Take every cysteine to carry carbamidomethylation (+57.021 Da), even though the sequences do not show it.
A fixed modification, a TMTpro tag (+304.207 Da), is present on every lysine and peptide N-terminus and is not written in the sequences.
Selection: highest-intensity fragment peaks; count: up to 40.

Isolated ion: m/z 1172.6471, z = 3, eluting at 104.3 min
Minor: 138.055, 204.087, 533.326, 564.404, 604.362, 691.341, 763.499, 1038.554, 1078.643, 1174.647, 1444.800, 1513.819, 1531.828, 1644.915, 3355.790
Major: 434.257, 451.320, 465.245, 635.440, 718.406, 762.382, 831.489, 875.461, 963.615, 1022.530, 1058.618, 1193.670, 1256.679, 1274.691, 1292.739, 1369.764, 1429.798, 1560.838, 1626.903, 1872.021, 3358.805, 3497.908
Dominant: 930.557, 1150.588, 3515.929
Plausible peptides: {"EVANLVQDTLGSLPTIMHVDDSLQAIK": "99%"}
Modified residues: only the fixed ones
Precursor error: -0.2 ppm
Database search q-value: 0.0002
Source protein: Dedicator of cytokinesis protein 4 (Dock4, A0A8I5ZNR8)
Position in protein: 782-808
Observed mass: 3514.919 Da
Peak labels: 451.32 (y1 +K); 564.40 (y2 +I); 635.44 (y3 +A); 763.50 (y4 +Q); 963.62 (y6 +SL); 1078.64 (y7 +D); 1193.67 (y8 +D); 1292.74 (y9 +V); 1429.80 (y10 +H); 1560.84 (y11 +M); 1872.02 (y14 +PTI); 434.26 (b1 +E); 533.33 (b2 +V); 604.36 (b3 +A); 718.41 (b4 +N); 831.49 (b5 +L); 930.56 (b6 +V); 1058.62 (b7 +Q); 1274.69 (b9 +DT); 1444.80 (b11 +LG); 1531.83 (b12 +S); 1644.92 (b13 +L); 1256.68 (b9-H2O); 1369.76 (b10-H2O); 1513.82 (b12-H2O); 1626.90 (b13-H2O); 3515.93 (precursor)

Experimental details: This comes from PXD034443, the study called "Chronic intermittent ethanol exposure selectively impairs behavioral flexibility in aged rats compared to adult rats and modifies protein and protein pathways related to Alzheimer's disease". The sample material stems from Rattus norvegicus. Conditions of this sample: material: hippocampus; time: aged (70 weeks old at start); tmt mix: ethanol gavage and water gavage rats; fraction: 10. Enzyme: trypsin. Instrument of acquisition: Q Exactive HF.